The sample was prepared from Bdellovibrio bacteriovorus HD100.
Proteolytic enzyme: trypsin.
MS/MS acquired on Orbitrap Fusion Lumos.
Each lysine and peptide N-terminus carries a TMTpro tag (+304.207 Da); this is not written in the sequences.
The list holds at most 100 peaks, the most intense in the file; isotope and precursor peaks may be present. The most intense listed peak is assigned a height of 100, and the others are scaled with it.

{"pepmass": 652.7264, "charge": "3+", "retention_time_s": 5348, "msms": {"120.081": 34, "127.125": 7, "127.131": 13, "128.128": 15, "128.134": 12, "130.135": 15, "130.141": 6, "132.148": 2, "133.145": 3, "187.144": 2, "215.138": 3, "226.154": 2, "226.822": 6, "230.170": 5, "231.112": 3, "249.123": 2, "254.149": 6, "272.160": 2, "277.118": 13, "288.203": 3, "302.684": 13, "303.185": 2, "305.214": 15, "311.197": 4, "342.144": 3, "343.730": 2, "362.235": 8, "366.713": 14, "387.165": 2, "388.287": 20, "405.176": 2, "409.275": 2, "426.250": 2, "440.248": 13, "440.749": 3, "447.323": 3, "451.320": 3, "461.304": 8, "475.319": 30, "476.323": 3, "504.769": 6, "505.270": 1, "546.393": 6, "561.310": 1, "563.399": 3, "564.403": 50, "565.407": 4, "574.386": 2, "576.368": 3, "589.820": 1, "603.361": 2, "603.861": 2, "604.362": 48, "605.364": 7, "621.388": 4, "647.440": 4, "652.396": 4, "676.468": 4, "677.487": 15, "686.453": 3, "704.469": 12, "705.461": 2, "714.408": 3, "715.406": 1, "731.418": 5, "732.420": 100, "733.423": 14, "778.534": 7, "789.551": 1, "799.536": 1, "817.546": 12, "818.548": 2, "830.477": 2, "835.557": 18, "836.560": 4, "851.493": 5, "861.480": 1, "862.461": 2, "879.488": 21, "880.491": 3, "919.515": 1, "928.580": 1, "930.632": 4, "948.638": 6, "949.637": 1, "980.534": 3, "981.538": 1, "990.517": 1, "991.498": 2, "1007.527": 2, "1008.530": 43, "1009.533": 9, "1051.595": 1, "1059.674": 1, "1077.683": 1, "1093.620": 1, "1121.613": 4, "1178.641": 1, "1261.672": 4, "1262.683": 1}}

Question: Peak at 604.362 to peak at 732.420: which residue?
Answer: The two peaks differ by 128.058; this matches glutamine (Q), residue mass 128.059.

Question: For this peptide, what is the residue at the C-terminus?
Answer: Leucine or isoleucine, L/I.

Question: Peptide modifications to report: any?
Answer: No.

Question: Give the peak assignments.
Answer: 564.403: y(2) +KL, 677.487: y(3) +L, 778.534: y(4) +T, 835.557: y(5) +G, 948.638: y(6) +L, 1077.683: y(7) +E, 362.235: b(1) +G, 475.319: b(2) +L, 604.362: b(3) +E, 732.420: b(4) +Q, 879.488: b(5) +F, 1008.530: b(6) +E, 1121.613: b(7) +L, 1178.641: b(8) +G, 546.393: y(2)-H2O, 817.546: y(5)-H2O, 409.275: y(5)-H2O²⁺, 930.632: y(6)-H2O, 1059.674: y(7)-H2O, 714.408: b(4)-H2O, 861.480: b(5)-H2O, 862.461: b(5)-NH3, 990.517: b(6)-H2O, 991.498: b(6)-NH3, 1261.672: b(9)-H2O, 447.323: a(2), 576.368: a(3), 851.493: a(5), 980.534: a(6), 1093.620: a(7), 187.144: TL-CO internal, 215.138: TL internal, 249.123: FE-CO internal, 254.149: LGT-H2O internal, 272.160: LGT internal, 277.118: FE internal, 387.165: EQF-H2O internal, 405.176: EQF internal, 647.440: TLK internal, 120.081: immonium F, 305.214: whole tag, 127.125: tag reporter, 127.131: tag reporter, 128.128: tag reporter, 128.134: tag reporter, 130.135: tag reporter, 130.141: tag reporter, 132.148: tag reporter, 133.145: tag reporter, 476.323: b(2) 13C, 565.407: y(2) 13C, 605.364: b(3) 13C, 715.406: b(4)-H2O 13C, 733.423: b(4) 13C, 818.548: y(5)-H2O 13C, 836.560: y(5) 13C, 880.491: b(5) 13C, 949.637: y(6) 13C, 981.538: a(6) 13C, 1009.533: b(6) 13C, 1262.683: b(9)-H2O 13C

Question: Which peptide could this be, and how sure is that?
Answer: GLEQFELGTLKL, firm, 99%

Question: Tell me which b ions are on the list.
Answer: b1, b2, b3, b4, b5, b6, b7 and b8.

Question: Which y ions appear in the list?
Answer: y2, y3, y4, y5, y6 and y7.

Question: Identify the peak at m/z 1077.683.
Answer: Ion: y(7). m/z: 1077.683. Corresponds to the last 7 residues (ELGTLKL), charge 1+.